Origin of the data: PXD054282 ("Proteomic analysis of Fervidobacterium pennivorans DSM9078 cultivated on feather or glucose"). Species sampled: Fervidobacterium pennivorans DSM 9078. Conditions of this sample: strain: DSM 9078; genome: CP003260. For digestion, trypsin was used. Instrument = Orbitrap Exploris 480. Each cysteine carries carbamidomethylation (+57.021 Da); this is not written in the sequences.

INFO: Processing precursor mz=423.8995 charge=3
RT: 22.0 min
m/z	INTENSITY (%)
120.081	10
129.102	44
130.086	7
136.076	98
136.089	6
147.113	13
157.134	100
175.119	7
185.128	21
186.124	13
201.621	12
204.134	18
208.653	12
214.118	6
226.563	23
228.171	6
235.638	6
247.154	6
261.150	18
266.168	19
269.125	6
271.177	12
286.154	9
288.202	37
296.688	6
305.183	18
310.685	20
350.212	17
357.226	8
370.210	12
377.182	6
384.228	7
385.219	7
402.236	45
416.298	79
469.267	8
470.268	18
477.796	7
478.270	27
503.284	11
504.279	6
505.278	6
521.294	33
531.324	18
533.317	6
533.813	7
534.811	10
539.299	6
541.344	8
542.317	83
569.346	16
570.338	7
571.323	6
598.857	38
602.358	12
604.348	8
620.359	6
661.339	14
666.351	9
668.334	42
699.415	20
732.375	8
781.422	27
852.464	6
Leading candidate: VKNVYYTPTGK
Match confidence: 0.99
Not ruled out: n/a
Explained intensity: 27%; Bond coverage: 7 of 10; Source protein: EDD domain protein, DegV family (Ferpe_0426, H9UAM3); Order taken from the database: V1-K2, N3-Y5
Peak annotations: 136.076 (imm. Y), 402.236 (y4), 129.102 (y1-H2O), 204.134 (y2), 305.183 (y3), 147.113 (y1), 186.124 (y2-H2O), 201.621 (y4++), 503.284 (y5), 666.351 (y6), 604.348 (b5), 384.228 (y4-H2O), 130.086 (y1-NH3), 505.278 (int. KNVY), 377.182 (int. NVY), 228.171 (b2)